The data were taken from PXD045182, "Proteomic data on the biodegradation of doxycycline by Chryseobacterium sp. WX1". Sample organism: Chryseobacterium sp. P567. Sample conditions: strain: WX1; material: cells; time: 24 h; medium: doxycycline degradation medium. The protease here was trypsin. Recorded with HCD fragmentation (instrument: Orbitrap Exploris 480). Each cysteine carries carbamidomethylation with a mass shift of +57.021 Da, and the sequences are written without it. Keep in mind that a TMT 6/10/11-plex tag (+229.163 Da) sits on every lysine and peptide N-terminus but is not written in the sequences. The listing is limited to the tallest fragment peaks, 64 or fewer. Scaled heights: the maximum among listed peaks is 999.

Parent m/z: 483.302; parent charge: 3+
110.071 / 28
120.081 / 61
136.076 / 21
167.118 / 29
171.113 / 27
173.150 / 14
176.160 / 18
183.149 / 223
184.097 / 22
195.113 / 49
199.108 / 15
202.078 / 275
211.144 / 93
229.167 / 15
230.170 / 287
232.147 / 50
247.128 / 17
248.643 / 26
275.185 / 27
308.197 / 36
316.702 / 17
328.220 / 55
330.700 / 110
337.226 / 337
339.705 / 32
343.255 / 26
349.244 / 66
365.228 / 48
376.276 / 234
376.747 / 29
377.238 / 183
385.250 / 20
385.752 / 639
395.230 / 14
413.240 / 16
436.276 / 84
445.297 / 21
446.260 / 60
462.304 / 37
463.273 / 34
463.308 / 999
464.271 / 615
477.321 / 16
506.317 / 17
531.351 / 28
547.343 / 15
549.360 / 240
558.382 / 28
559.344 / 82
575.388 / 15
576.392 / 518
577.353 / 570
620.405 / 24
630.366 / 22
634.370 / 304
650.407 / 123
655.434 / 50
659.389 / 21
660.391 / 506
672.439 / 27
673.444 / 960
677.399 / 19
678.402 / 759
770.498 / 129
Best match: FSITPPLSK
Certainty: confident
Also possible: none in contention
PTMs: only the fixed ones | Share of listed intensity explained: 86% | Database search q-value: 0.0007 | Observed mass: 1446.884 Da | Residues whose order the peaks leave open: none
Peak identities: 376.28: y1, 463.31: y2, 576.39: y3, 673.44: y4, 337.23: y4++, 770.50: y5, 385.75: y5++, 436.28: y6++, 377.24: b1, 464.27: b2, 577.35: b3, 678.40: b4, 445.30: y2-H2O, 558.38: y3-H2O, 655.43: y4-H2O, 328.22: y4-H2O++, 376.75: y5-H2O++, 446.26: b2-H2O, 559.34: b3-H2O, 660.39: b4-H2O, 349.24: a1, 549.36: a3, 650.41: a4, 167.12: internal PP-CO, 171.11: internal TP-CO, 183.15: internal PL-CO, 195.11: internal PP, 199.11: internal TP, 211.14: internal PL, 308.20: internal PPL, 395.23: internal PPLS, 120.08: Imm-F, 230.17: cleaved tag